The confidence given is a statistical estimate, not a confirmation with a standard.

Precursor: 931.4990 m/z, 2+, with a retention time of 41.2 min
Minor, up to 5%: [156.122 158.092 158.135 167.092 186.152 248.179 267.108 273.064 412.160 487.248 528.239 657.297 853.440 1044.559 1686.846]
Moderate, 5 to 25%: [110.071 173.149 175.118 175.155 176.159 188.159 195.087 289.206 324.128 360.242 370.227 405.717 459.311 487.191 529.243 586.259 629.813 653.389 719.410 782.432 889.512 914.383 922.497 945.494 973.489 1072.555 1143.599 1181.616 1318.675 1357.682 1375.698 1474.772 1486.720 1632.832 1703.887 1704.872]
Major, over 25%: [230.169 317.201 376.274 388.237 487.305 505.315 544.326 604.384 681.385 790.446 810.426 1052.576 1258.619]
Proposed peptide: (tmt)-SAVGHEYVADVEK(tmt) - 99%
Calculated mass: 1860.9987 Da
Precursor error: -8.2 ppm
Matched intensity: 87%
Cleavages seen: 12 of 12
Source protein: Hematopoietic lineage cell-specific protein (Hcls1, P49710)
Taxon: Mus musculus
Measured neutral mass: 1860.983 Da
Order taken from the database: none
Assigned peaks:
| m/z | ion |
|---|---|
| 376.274 | y1+ |
| 505.315 | y2+ |
| 604.384 | y3+ |
| 719.410 | y4+ |
| 790.446 | y5+ |
| 889.512 | y6+ |
| 1052.576 | y7+ |
| 1181.616 | y8+ |
| 1318.675 | y9+ |
| 1375.698 | y10+ |
| 1474.772 | y11+ |
| 317.201 | b1+ |
| 388.237 | b2+ |
| 487.305 | b3+ |
| 544.326 | b4+ |
| 681.385 | b5+ |
| 810.426 | b6+ |
| 405.717 | b6++ |
| 973.489 | b7+ |
| 487.248 | b7++ |
| 1072.555 | b8+ |
| 1143.599 | b9+ |
| 1258.619 | b10+ |
| 629.813 | b10++ |
| 1357.682 | b11+ |
| 1486.720 | b12+ |
| 370.227 | b2-H2O+ |
| 289.206 | a1+ |
| 360.242 | a2+ |
| 459.311 | a3+ |
| 653.389 | a5+ |
| 782.432 | a6+ |
| 945.494 | a7+ |
| 1044.559 | a8+ |
| 922.497 | prec-H2O++ |
| 167.092 | internal GH-CO |
| 195.087 | internal GH |
| 267.108 | internal HE |
| 324.128 | internal GHE |
| 487.191 | internal GHEY |
| 110.071 | H immonium |
| 230.169 | whole tag |

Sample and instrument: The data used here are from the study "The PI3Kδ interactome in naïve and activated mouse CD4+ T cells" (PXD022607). The sample originates from Mus musculus. Sample details: material: CD4+ T cell blasts; extract: streptavidin affinity purification; mixed: p110δ-AviTag vs control pull-down, unstimulated vs TCR-stimulated. Cleaved with trypsin. The instrument was Q Exactive Plus, and the fragmentation method was HCD.